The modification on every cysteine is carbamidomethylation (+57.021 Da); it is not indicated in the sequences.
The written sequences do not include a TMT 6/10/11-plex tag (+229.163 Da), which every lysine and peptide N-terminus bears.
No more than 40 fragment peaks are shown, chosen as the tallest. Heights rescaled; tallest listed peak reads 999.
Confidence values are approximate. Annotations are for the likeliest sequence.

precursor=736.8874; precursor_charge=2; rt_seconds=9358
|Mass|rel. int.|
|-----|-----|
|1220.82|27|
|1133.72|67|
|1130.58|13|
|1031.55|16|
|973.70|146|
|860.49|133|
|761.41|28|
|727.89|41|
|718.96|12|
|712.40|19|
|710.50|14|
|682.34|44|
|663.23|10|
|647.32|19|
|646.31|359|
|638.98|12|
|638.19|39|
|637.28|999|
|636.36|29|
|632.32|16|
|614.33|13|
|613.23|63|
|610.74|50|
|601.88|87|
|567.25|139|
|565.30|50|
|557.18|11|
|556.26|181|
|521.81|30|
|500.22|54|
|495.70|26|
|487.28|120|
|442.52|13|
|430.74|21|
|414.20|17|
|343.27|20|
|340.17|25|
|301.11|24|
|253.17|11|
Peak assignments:
253.17: y2
340.17: y3
500.22: y4
613.23: y5
343.27: b1
761.41: b5
860.49: b6
973.70: b7
1133.72: b8
1220.82: b9
727.89: precursor-H2O++
Proposed sequence: IVGDFVLCSAY (confidence 0.98)
Mods: only the fixed ones; Mass error: +1.3 ppm; Bonds covered: 6 of 10; Observed mass: 1471.760 Da; Termini: one end was not made by the enzyme; Residues the ladder does not order: V2-F5, A10-Y11

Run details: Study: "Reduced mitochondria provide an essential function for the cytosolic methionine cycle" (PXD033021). organism=Paratrimastix pyriformis. Recorded for this sample: material: cells; tmt channels: differential centrifugation subcellular fractions (LOPIT). The sample was digested using trypsin. Measured on Orbitrap Fusion (CID). Expect fragment mass errors of up to 0.5 m/z.